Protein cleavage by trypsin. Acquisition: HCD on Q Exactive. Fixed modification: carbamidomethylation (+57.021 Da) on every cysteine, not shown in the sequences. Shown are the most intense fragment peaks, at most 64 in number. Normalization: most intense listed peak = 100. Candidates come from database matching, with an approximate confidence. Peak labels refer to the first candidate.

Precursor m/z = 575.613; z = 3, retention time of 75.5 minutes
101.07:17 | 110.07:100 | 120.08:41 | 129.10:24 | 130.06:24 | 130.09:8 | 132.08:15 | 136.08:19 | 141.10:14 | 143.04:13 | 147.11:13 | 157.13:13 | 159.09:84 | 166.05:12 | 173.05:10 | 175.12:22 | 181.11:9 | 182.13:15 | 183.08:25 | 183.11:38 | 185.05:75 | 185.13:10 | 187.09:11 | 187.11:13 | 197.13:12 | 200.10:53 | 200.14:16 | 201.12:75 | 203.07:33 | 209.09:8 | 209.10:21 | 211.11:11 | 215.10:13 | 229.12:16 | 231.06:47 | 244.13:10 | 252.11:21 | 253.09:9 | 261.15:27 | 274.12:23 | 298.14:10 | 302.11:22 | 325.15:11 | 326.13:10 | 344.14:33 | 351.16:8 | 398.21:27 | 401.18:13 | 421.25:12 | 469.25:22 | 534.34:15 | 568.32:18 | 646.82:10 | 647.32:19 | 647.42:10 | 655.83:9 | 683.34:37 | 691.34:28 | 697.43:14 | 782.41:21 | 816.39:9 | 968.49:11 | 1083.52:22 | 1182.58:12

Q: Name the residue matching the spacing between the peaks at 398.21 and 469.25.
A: The gap is 71.04, which matches alanine (A), residue mass 71.04.

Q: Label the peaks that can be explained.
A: 110.07 (H immonium), 159.09 (W immonium), 201.12 (internal DL-CO), 200.10 (internal AQ), 231.06 (b2), 683.34 (y6), 203.07 (a2), 344.14 (b3), 691.34 (y12 2+), 261.15 (y2), 398.21 (y3), 129.10 (y1-H2O), 274.12 (internal DW-CO), 302.11 (internal DW), 469.25 (y4), 1083.52 (y9), 252.11 (internal HN), 209.10 (internal AH), 782.41 (y7), 647.32 (y11-NH3 2+), 568.32 (y5), 101.07 (Q immonium), 229.12 (internal DL), 147.11 (y1), 401.18 (internal VDW), 187.11 (internal VD-CO), 157.13 (internal LA-CO), 215.10 (internal VD), 1182.58 (y10), 968.49 (y8), 244.13 (y2-NH3), 646.82 (y11-H2O 2+), 185.13 (internal LA), 326.13 (b3-H2O), 181.11 (internal AH-CO), 655.83 (y11 2+), 130.09 (y1-NH3)

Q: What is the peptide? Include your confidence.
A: DDLAQVDWVDVAHNK
Confidence: 99%
Could also be: -

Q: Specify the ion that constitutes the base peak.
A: The m/z 110.07 peak is H immonium, meaning the immonium ion of histidine.